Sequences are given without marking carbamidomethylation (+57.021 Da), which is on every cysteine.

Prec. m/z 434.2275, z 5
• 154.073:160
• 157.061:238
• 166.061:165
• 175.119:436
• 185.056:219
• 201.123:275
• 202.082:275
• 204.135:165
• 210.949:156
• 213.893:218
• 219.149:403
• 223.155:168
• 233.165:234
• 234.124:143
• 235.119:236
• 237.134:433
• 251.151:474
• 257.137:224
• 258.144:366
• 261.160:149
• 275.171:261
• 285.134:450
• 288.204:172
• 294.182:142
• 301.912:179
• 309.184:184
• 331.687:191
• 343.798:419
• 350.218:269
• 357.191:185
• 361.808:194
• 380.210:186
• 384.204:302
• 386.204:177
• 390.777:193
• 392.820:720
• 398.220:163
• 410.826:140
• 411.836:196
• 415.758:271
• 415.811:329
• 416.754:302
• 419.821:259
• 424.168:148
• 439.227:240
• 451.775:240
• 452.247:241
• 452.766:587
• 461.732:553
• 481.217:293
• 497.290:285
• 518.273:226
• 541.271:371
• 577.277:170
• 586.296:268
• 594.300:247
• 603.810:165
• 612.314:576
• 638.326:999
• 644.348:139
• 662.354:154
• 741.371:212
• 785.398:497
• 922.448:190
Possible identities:
  SNFVHLFVSTLHFPHEQK (confidence 0.90)
Modified residues: none
Precursor mass error: +0.0 ppm
Intensity explained: 34%
From protein: Torsin-1B (TOR1B, O14657)
Location: 133-150
Order not shown by the fragments: S1-N2, F3-V8, S9-T10, H15-E16, Q17-K18
Peaks accounted for:
y5 638.326
y10^2+ 612.314
y7^2+ 461.732
y6 785.398
y4 541.271
y2-NH3 258.144
internal FVH 384.204
internal FVHL 497.290
b2 202.082
internal VHL 350.218
y2 275.171
internal STLH 439.227
y8^2+ 518.273
b2-NH3 185.056
y7 922.448
y3-H2O 386.204
y10-NH3^2+ 603.810
internal HLF 398.220

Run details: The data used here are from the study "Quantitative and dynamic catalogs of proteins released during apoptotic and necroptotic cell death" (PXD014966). The sample under study is from Homo sapiens. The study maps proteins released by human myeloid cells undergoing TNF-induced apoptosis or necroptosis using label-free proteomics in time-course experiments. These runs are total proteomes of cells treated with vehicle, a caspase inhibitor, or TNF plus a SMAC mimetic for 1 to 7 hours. Experimental condition: time: 1 h; method: label-free. The peptides come from proteins digested with trypsin. Fragmented using HCD.